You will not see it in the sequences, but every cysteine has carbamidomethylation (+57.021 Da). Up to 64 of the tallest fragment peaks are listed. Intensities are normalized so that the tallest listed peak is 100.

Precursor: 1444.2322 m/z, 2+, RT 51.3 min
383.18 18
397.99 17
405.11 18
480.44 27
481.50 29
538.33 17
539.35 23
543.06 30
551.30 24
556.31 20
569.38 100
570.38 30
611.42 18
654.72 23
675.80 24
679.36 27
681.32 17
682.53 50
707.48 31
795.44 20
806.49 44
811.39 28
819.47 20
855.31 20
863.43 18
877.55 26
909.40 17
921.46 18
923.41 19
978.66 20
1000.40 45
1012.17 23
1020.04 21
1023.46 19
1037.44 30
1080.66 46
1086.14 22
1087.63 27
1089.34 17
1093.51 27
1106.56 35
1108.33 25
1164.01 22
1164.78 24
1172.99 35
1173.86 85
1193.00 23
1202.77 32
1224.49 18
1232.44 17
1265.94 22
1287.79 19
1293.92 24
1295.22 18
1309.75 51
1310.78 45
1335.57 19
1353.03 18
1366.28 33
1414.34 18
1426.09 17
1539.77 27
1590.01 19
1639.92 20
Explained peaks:
m/z 569.38: y5
m/z 682.53: y6
m/z 795.44: y7
m/z 1080.66: y10
m/z 1309.75: y13
m/z 1539.77: y15
m/z 1172.99: y24++
m/z 811.39: b9
m/z 1023.46: b11
m/z 551.30: y5-H2O
m/z 679.36: b7-H2O
m/z 570.38: y5 13C
m/z 1310.78: y13 13C
Hits: {"ALDWGPGGGPDLIVDDGGDATLLIHEGVK": 0.90}
Modified residues: none
Molecular formula: C128H199N33O43
Calculated mass: 2886.4400 Da
Mass error: +3.4 ppm
Cleavages seen: 9 of 28
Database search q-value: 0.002
Observed mass: 2886.450 Da

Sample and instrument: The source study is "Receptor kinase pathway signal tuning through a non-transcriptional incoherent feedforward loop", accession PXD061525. Species of origin: Arabidopsis thaliana. Recorded for this sample: treatment: CLE45 peptide; material: roots; dose: 20 nM; time: 3 h treatment; extract: anti-GFP immunoprecipitate, gel lane 15-250 kDa. The proteins were cleaved with trypsin. Recorded on Orbitrap Fusion. Fragment masses are of low resolution, good to about 0.5 m/z.